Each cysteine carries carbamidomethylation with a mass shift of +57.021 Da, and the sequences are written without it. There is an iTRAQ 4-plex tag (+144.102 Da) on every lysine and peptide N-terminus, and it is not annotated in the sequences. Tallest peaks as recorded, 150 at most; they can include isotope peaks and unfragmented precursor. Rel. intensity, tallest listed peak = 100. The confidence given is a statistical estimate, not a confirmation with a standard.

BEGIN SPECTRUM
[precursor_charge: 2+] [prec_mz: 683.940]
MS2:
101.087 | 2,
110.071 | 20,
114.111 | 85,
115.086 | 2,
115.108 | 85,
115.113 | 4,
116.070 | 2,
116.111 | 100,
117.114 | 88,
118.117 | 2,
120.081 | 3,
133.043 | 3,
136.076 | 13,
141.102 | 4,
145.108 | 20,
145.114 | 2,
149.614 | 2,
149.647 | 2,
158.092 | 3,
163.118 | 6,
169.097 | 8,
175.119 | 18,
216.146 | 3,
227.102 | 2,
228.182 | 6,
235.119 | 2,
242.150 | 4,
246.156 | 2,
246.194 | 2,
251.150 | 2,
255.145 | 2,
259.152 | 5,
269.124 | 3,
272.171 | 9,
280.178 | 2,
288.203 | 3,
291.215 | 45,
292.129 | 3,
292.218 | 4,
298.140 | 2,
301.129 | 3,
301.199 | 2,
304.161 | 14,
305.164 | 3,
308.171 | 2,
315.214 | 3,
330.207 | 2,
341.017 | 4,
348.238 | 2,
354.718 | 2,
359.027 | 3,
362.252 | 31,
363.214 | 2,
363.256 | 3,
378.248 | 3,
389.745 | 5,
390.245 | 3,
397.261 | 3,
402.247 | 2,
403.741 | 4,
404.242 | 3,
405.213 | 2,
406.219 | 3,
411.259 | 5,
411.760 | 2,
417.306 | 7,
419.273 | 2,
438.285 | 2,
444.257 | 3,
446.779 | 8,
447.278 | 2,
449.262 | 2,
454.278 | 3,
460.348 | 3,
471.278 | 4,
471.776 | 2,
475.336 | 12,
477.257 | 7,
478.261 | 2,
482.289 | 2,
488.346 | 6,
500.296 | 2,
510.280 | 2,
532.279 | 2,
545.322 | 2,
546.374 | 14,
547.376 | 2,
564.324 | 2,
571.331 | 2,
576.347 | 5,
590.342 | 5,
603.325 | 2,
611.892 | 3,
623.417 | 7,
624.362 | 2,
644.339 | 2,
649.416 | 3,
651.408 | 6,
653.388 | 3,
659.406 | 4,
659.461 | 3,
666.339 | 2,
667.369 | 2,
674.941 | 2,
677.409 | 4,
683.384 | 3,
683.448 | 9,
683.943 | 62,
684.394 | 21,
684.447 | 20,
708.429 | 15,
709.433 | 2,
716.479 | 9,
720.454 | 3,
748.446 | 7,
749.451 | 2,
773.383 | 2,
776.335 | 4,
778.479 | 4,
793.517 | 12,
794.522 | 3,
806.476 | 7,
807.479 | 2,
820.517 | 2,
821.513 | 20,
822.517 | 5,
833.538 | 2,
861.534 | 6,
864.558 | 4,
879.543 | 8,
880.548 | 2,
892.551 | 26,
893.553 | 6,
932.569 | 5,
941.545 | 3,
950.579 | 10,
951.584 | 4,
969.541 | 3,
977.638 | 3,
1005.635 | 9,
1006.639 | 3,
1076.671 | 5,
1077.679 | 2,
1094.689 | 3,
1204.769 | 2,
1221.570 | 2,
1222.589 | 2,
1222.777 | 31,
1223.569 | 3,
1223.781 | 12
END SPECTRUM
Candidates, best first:
1. KAYGLALAK | 99%
Elemental formula: C56[13C]9H111N14[15N]3O14
Backbone bonds with an ion: 8 of 8
Taxon: Mus musculus
Precursor neutral mass: 1365.865 Da
Order not fixed by the main ion series: none
Interpreted peaks:
tag reporter	114.111
tag reporter	115.108
tag reporter	115.113
tag reporter	116.111
tag reporter	117.114
tag reporter isotope	118.117
immonium Y	136.076
whole tag	145.108
int(GLA)	242.150
y1+	291.215
int(AYG)	292.129
y1+ isotope	292.218
b4++	354.718
y2+	362.252
y2+ isotope	363.256
int(AYGL)	405.213
b5++	411.259
b5++ isotope	411.760
b1+	417.306
b6++	446.779
b6++ isotope	447.278
a2+	460.348
y3+	475.336
b2+	488.346
y4+	546.374
y4+ isotope	547.376
a3+	623.417
b3+	651.408
y5+	659.461
p-H2O++	674.941
p++	683.943
p++ isotope	684.447
b4+	708.429
b4+ isotope	709.433
y6+	716.479
a5+	793.517
a5+ isotope	794.522
b5+	821.513
b5+ isotope	822.517
a6+	864.558
y7+	879.543
y7+ isotope	880.548
b6+	892.551
b6+ isotope	893.553
y8+	950.579
y8+ isotope	951.584
a7+	977.638
b7+	1005.635
b7+ isotope	1006.639
b8+	1076.671
b8+ isotope	1077.679

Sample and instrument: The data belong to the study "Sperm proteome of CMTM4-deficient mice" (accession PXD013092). Taxonomy: Mus musculus. Conditions of this sample: material: sperm; itraq mix: Cmtm4 knockout and wild type. Protease used: trypsin. Acquisition instrument: Q Exactive.